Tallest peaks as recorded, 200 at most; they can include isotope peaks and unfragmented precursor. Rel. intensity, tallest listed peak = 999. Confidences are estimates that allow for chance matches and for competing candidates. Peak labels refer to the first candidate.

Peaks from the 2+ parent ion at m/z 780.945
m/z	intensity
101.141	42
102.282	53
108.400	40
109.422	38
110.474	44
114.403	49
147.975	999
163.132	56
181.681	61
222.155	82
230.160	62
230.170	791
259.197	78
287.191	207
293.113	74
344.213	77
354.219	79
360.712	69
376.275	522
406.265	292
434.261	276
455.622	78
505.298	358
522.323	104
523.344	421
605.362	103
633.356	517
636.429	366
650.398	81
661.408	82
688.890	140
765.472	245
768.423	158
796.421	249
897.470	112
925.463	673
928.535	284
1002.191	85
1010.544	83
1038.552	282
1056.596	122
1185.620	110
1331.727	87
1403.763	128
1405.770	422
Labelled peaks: y(1) = 376.275, y(2) = 523.344, y(3) = 636.429, y(4) = 765.472, y(5) = 928.535, y(6) = 1056.596, b(1) = 287.191, b(2) = 434.261, b(3) = 505.298, b(4) = 633.356, b(5) = 796.421, b(6) = 925.463, b(7) = 1038.552, b(8) = 1185.620, a(1) = 259.197, a(2) = 406.265, a(4) = 605.362, a(5) = 768.423, a(6) = 897.470, internal YE = 293.113, tag ion = 230.170
Proposed peptide: (tmt)-GFAQYELFK(tmt) (confident)
Modified residues: a TMT 6/10/11-plex tag on the N-terminus and a TMT 6/10/11-plex tag on K9
Elemental formula: C70[13C]8H115N13[15N]2O18
Intensity explained: 67%
Bond coverage: 8 of 8

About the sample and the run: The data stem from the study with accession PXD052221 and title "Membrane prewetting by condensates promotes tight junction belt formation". The sample was sourced from Canis lupus familiaris. Sample conditions: strain: MDCK-II. Enzyme used for proteolysis: trypsin. These spectra were measured on Orbitrap Fusion Lumos.